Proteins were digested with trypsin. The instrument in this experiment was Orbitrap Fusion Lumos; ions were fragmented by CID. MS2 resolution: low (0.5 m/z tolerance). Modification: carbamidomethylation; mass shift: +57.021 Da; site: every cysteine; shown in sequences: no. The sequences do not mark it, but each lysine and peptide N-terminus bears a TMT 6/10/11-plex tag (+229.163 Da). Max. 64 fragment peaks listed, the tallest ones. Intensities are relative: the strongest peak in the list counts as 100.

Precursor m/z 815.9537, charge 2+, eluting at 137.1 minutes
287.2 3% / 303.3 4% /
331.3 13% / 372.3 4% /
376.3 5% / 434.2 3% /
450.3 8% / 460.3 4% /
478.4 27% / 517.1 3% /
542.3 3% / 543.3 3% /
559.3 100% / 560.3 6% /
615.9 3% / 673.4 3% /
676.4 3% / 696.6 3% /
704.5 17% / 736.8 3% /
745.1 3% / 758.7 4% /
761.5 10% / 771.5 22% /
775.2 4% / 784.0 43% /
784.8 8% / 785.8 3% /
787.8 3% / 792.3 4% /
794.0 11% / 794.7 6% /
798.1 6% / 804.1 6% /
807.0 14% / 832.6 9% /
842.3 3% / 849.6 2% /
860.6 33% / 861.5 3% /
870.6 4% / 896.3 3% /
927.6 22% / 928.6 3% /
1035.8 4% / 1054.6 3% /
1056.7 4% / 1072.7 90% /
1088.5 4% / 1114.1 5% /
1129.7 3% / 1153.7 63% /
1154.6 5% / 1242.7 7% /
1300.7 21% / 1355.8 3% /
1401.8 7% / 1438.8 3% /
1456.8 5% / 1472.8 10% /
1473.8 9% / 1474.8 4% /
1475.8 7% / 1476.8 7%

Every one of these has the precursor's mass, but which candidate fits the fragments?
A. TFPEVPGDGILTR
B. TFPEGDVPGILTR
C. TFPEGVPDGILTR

TFPEGVPDGILTR, option C. b and y ions matched: 13 for A, 15 for B and 17 for C.

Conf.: 0.99
Fragment annotation: [(559.3, "y5"), (771.5, "y7 +PD"), (870.6, "y8 +V"), (927.6, "y9 +G"), (1056.7, "y10 +E"), (1153.7, "y11 +P"), (1300.7, "y12 +F"), (331.3, "b1 +T"), (478.4, "b2 +F"), (704.5, "b4 +PE"), (761.5, "b5 +G"), (860.6, "b6 +V"), (1072.7, "b8 +PD"), (1129.7, "b9 +G"), (1242.7, "b10 +I"), (1355.8, "b11 +L"), (1456.8, "b12 +T"), (372.3, "y3-NH3"), (460.3, "b2-H2O"), (1054.6, "b8-H2O"), (1438.8, "b12-H2O"), (303.3, "a1"), (450.3, "a2"), (676.4, "a4"), (832.6, "a6"), (807.0, "prec-H2O++"), (560.3, "y5 isotope"), (861.5, "b6 isotope"), (928.6, "y9 isotope"), (1154.6, "y11 isotope")]